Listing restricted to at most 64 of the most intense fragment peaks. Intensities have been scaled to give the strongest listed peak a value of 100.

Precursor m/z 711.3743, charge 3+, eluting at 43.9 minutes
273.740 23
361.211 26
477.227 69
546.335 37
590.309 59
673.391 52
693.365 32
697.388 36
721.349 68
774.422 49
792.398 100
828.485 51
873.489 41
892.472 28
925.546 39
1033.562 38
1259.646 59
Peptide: VGIYLPMVPEAAVAMLAC[Carbamidomethyl]AR, probability 0.90
Theoretical neutral mass: 2131.0992 Da
Precursor error: +0.9 ppm
Share of listed intensity explained: 60%
Source protein: Acetyl-coenzyme A synthetase (acsA, Q1D984)
Location: 150-169
Species: Myxococcus xanthus
Precursor neutral mass: 2131.101 Da
What each peak is:
477.227 → y4
546.335 → b5
590.309 → y5
721.349 → y6
774.422 → b7
792.398 → y7
873.489 → b8
1259.646 → y12

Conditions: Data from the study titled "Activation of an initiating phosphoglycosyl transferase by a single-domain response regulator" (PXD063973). Species: Myxococcus xanthus DK 1622. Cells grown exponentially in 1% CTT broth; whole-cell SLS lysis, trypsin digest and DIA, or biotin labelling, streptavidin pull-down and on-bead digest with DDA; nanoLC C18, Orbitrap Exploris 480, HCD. Experimental condition: strain: DK1622 background; material: cells. Proteolysis: trypsin. Fragment spectra were generated by HCD and measured on Orbitrap Exploris 480.